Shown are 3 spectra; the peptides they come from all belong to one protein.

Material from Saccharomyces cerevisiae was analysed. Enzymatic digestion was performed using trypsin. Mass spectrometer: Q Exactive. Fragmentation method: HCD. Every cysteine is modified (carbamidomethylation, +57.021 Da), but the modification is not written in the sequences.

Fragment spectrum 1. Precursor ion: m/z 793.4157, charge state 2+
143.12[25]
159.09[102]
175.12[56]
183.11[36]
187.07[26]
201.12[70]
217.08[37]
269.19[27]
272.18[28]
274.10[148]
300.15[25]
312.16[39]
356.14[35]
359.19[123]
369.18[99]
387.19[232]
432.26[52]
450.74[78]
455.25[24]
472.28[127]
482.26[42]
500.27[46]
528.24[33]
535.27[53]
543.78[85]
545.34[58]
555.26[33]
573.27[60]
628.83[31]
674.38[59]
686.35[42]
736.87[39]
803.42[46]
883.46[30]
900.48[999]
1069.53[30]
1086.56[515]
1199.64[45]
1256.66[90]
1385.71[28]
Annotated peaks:
Imm-W 159.09
y(1)+ 175.12
b(2)-H2O+ 183.11
EG internal 187.07
b(2)+ 201.12
SE internal 217.08
SEG internal 274.10
EGI internal 300.15
b(3)-H2O+ 312.16
PEE internal 356.14
a(4)+ 359.19
b(4)-H2O+ 369.18
b(4)+ 387.19
y(3)+ 432.26
y(7)++ 450.74
a(5)+ 472.28
b(5)-H2O+ 482.26
b(5)+ 500.27
y(8)-NH3++ 535.27
y(8)++ 543.78
y(4)+ 545.34
y(10)++ 628.83
y(5)+ 674.38
b(6)+ 686.35
y(12)++ 736.87
y(6)+ 803.42
y(7)-NH3+ 883.46
y(7)+ 900.48
y(8)-NH3+ 1069.53
y(8)+ 1086.56
y(9)+ 1199.64
y(10)+ 1256.66
y(11)+ 1385.71
Leading candidate: ISEGIWPEEIKER
Certainty: almost certain, 99%
Close rivals: none

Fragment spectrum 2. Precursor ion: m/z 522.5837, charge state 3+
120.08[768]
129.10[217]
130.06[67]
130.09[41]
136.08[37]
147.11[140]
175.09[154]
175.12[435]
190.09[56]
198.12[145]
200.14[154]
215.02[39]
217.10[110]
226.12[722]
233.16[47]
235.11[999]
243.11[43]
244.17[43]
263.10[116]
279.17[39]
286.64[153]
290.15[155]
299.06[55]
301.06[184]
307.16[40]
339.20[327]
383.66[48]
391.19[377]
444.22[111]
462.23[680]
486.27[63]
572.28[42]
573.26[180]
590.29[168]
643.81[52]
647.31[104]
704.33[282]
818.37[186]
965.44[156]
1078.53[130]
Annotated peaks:
Imm-F 120.08
y(1)+ 175.12
PQ-CO internal 198.12
PQ internal 226.12
a(2)+ 235.11
GGQ internal 243.11
b(2)+ 263.10
y(5)-H2O++ 286.64
y(2)+ 290.15
PQL internal 339.20
y(3)+ 391.19
y(4)-H2O+ 444.22
y(4)+ 462.23
FPQL internal 486.27
y(5)-H2O+ 572.28
y(5)-NH3+ 573.26
y(5)+ 590.29
y(12)-NH3++ 643.81
y(6)+ 647.31
y(7)+ 704.33
y(8)+ 818.37
y(9)+ 965.44
y(10)+ 1078.53
Leading candidate: DFPQLFNGGQATDR
Certainty: almost certain, 99%
Close rivals: none

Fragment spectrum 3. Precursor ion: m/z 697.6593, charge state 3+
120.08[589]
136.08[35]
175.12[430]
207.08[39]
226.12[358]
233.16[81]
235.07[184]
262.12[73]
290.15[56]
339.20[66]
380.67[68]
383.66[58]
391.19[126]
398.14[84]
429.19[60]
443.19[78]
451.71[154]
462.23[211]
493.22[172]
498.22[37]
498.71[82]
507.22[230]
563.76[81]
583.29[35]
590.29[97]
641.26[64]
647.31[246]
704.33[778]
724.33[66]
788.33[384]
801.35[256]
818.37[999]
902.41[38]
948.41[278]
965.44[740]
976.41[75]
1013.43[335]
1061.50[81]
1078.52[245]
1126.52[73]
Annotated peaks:
Imm-F 120.08
Imm-Y 136.08
y(1)+ 175.12
a(2)+ 207.08
PQ internal 226.12
b(2)+ 235.07
FN internal 262.12
y(2)+ 290.15
PQL internal 339.20
y(3)+ 391.19
b(3)+ 398.14
b(7)++ 443.19
y(4)+ 462.23
b(8)-H2O++ 498.22
b(8)-NH3++ 498.71
b(8)++ 507.22
b(9)++ 563.76
y(5)+ 590.29
b(5)+ 641.26
y(6)+ 647.31
y(7)+ 704.33
b(6)-CH4SO+ 724.33
b(6)+ 788.33
y(8)-NH3+ 801.35
y(8)+ 818.37
y(9)-NH3+ 948.41
y(9)+ 965.44
b(8)+ 1013.43
y(10)-NH3+ 1061.50
y(10)+ 1078.52
b(9)+ 1126.52
Leading candidate: M(ox)SYKDFPQLFNGGQATDR
Certainty: almost certain, 99%
Close rivals: none

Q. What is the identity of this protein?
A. Dolichyl-diphosphooligosaccharide--protein glycosyltransferase subunit STT3 (STT3, P39007).

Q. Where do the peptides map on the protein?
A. ISEGIWPEEIKER (593-605), MSYKDFPQLFNGGQATDR (632-649), DFPQLFNGGQATDR (636-649).

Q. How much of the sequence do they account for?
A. Covered residues: 31/718 (4%).